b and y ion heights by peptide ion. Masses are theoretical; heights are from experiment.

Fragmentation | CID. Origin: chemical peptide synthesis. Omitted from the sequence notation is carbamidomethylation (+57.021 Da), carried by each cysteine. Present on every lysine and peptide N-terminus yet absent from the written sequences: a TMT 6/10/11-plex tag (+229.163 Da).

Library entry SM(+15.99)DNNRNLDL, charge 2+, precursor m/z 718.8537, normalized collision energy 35
653.306   999 b9²⁺
858.443   440 y7
579.265   320 b3
630.357   270 y5
595.793   70 b8²⁺
482.229   50 b6²⁺
539.251   50 b7²⁺
317.202   20 b1
487.239   20 y8²⁺
693.307   20 b4
807.350   20 b5
973.470   20 y8
474.256   10 y4
744.400   10 y6
963.452   10 b6
1120.505   10 y9

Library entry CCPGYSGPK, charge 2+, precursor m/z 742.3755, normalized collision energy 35
934.520   999 y7
617.382   490 y4
550.232   420 b2
530.350   390 y3
390.201   350 b1
473.328   340 y2
867.369   330 b5
1094.550   310 y8
954.401   300 b6
1011.423   260 b7
376.276   240 y1
780.445   80 y5
837.467   70 y6
647.284   60 b3
1108.475   50 b8
467.763   40 y7²⁺
704.306   20 b4
547.779   10 y8²⁺

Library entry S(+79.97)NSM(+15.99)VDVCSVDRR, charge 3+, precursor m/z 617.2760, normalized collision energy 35
446.247   999 y3
959.374   220 b6
727.330   190 y12²⁺
838.355   190 b12²⁺
1519.601   150 b11
331.220   100 y2
503.740   80 y8²⁺
397.169   70 b1
598.244   70 b3
1058.443   60 b7
511.211   50 b2
553.275   50 y9²⁺
844.347   50 b5
545.315   40 y4
670.308   40 y11²⁺
316.677   30 y5²⁺
745.279   30 b4
175.119   20 y1
626.792   20 y10²⁺
891.447   20 y7
223.627   10 y3²⁺
632.347   10 y5
792.378   10 y6
1404.574   10 b10

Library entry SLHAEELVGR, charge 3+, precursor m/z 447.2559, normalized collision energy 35
284.176   999 b3²⁺
430.286   769 b2
384.216   749 b5²⁺
573.336   539 y5
319.695   410 b4²⁺
567.345   410 b3
702.378   400 y6
331.209   350 y3
505.279   320 b7²⁺
773.415   300 y7
175.119   180 y1
554.814   180 b8²⁺
232.140   160 y2
583.324   160 b9²⁺
387.211   110 y7²⁺
317.202   80 b1
455.741   70 y8²⁺
638.382   60 b4
287.171   30 y5²⁺
222.650   20 y4²⁺
444.293   20 y4
512.283   10 y9²⁺
767.425   10 b5

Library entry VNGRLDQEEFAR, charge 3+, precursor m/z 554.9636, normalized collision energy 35
443.282   999 b2
635.833   290 b9²⁺
779.368   290 y6
744.886   240 b11²⁺
709.367   200 b10²⁺
522.267   150 y4
571.312   130 b8²⁺
393.224   120 y3
329.239   110 b1
651.310   90 y5
506.790   60 b7²⁺
667.826   50 y11²⁺
504.243   40 y8²⁺
175.119   30 y1
500.303   30 b3
894.395   30 y7
656.404   20 b4
1007.479   20 y8
246.156   10 y2
385.248   10 b5²⁺

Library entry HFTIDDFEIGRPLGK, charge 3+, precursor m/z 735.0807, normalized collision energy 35
623.379   999 y9²⁺
702.854   492 b10²⁺
680.893   478 y10²⁺
919.006   362 y14²⁺
958.483   362 b6
643.434   304 y4
845.472   304 y13²⁺
376.276   275 y1
780.904   275 b11²⁺
843.456   232 b5
914.483   203 b14²⁺
485.324   188 y7²⁺
794.948   159 y12²⁺
799.535   130 y5
433.297   116 y2
617.801   101 b8²⁺
728.429   101 b4
549.845   87 y8²⁺
1234.594   87 b8
479.745   72 b6²⁺
514.298   72 b2
969.641   72 y7
367.229   58 b1
674.343   58 b9²⁺
856.557   58 y6
615.345   43 b3
546.381   29 y3
1098.683   29 y8
1404.700   29 b10
1245.752   14 y9

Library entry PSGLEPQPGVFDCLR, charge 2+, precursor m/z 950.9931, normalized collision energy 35
1188.583   999 y10
713.403   769 b5
448.234   270 y3
963.472   230 y8
584.361   220 b4
1453.752   220 b12
938.514   180 b7
471.276   130 b3
1191.657   110 b10
1317.626   110 y11
414.255   60 b2
710.329   60 y5
1487.731   60 y13
1726.867   60 b14
810.456   50 b6
866.419   40 y7
1092.589   40 b9
563.261   30 y4
1338.725   30 b11
1430.710   30 y12
1574.763   30 y14
546.269   20 y9²⁺
715.858   20 y12²⁺
809.397   20 y6
1613.783   20 b13
787.885   10 y14²⁺
1091.530   10 y9

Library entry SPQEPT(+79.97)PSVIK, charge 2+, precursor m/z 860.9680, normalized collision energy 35
671.356   999 b4
772.513   539 y5
376.276   250 y1
1050.580   100 y7
489.360   90 y2
654.344   90 y9²⁺
702.870   70 y10²⁺
317.202   60 b1
1345.660   60 b10
588.428   50 y3
768.409   40 b5
953.527   40 y6
675.460   30 y4
949.423   30 b6
1046.476   30 b7
525.794   20 y7²⁺
542.314   20 b3
590.315   20 y8²⁺
1232.576   20 b9
1307.681   20 y9
414.255   10 b2
1133.508   10 b8
1404.734   10 y10